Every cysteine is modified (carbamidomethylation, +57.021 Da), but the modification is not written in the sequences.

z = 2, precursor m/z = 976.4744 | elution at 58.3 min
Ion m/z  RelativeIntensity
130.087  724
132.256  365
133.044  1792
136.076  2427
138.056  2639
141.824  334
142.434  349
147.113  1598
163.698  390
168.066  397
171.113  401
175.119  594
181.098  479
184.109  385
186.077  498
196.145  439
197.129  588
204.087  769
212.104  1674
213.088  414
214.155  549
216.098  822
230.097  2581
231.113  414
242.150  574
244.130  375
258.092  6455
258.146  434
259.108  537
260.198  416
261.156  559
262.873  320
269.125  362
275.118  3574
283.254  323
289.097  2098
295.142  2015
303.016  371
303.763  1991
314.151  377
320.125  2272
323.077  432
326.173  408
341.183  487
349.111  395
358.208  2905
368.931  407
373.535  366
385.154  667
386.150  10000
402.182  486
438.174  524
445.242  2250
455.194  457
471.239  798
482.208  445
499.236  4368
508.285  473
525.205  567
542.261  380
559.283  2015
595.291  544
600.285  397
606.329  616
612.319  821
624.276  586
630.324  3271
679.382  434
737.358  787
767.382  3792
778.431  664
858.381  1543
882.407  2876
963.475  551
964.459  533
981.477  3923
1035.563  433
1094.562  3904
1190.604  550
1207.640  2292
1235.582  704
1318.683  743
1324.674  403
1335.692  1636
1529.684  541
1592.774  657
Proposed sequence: [Gln->pyro-Glu]-QFTPCQLLVDHANSPNK
Confidence: 99%
Close rivals: nothing close
PTMs: cyclisation to pyroglutamate on the N-terminus
Calculated monoisotopic mass: 1950.9258 Da
Precursor error: +4.3 ppm
Matched intensity: 52%
Order taken from the database: Q1-F2, P4-C5
Marked peaks:
386.150 → internal PCQ
499.236 → internal PCQL
981.477 → y_9
1094.562 → y_10
767.382 → y_7
630.324 → y_6
358.208 → y_3
882.407 → y_8
1207.640 → y_11
445.242 → y_4
559.283 → y_5
133.044 → immonium C(cam)
1335.692 → y_12
147.113 → y_1
858.381 → b_7
612.319 → internal PCQLL
1318.683 → y_12-NH3
130.087 → y_1-NH3
1592.774 → y_14
261.156 → y_2
963.475 → y_9-H2O
259.108 → b_2
964.459 → y_9-NH3
438.174 → internal DHAN
341.183 → y_3-NH3
402.182 → internal CQL
231.113 → a_2
542.261 → y_5-NH3
244.130 → y_2-NH3

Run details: The sample was taken from Equus caballus. Experimental condition: material: dental pulp of cheek tooth; extract: guanidine hydrochloride extract. The digest was prepared with trypsin. The instrument used was Q Exactive HF.